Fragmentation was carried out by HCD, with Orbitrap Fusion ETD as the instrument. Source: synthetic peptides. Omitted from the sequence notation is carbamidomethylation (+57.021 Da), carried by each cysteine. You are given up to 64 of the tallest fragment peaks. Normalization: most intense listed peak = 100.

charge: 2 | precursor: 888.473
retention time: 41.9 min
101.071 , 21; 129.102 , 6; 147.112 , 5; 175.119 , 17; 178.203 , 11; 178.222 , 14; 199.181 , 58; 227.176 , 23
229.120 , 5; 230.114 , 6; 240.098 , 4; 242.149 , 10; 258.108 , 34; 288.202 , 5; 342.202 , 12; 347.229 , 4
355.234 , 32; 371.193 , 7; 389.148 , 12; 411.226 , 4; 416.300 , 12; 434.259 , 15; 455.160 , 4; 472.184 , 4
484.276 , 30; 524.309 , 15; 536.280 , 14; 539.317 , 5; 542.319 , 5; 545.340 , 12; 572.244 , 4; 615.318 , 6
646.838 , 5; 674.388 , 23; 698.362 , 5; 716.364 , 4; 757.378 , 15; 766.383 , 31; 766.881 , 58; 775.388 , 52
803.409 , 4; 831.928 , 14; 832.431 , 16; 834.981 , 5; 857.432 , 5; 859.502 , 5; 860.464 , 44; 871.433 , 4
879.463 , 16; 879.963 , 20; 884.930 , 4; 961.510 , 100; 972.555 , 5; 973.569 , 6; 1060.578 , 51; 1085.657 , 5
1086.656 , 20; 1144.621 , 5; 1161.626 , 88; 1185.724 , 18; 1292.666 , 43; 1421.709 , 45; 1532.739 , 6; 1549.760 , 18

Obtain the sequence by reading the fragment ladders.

The precursor sits at m/z 888.473 with charge 2+, so the neutral mass is 1774.931 Da.

y series | from C-terminus | start H2O + H+ (19.018):
y1 175.119: +156.101 = R
y2 288.202: +113.083 = L/I
y3 416.300: +128.098 = K
y4 545.340: +129.040 = E
y5 674.388: +129.048 = E
y6 860.464: +186.076 = W
y7 961.510: +101.046 = T
y8 1060.578: +99.068 = V
y9 1161.626: +101.048 = T
y10 1292.666: +131.040 = M
y11 1421.709: +129.043 = E
y12 1549.760: +128.051 = Q
Difference between MH+ and the last y ion: 226.18 = possibly L/I + L/I

In the b series, reading runs from the N-terminus and begins at a proton (1.007):
b2 227.176: +226.169 = possibly L/I + L/I
b3 355.234: +128.058 = Q
b4 484.276: +129.042 = E
b5 615.318: +131.042 = M
b6 716.364: +101.046 = T

Partial sequence: [226.169]QEMTVTWEEKLR. L is written for L/I.

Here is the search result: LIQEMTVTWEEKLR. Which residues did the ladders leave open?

226.169 = LI (calculated 226.168)
Peptide mass: 1774.929 Da (calculated).

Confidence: confident
Fragment matches: y7 (961.510); y9 (1161.626); y12-17^2 (766.881); a2 (199.181); y12^2 (775.388); y8 (1060.578); y11 (1421.709); y6 (860.464); y10 (1292.666); int. QE (258.108); b3 (355.234); y12-18^2 (766.383); b4 (484.276); b2 (227.176); y5 (674.388); Q immonium (101.071); parent-17^2 (879.963); y12 (1549.760); y1 (175.119); parent-18^2 (879.463); y13^2 13C (832.431); y13^2 (831.928); int. QEM (389.148); y4 (545.340); y3 (416.300); int. IQ (242.149); int. IQE (371.193); y12-17 (1532.739); int. QE-28 (230.114); b5 (615.318); y10^2 (646.838); y2 (288.202); b6 (716.364); int. QE-18 (240.098)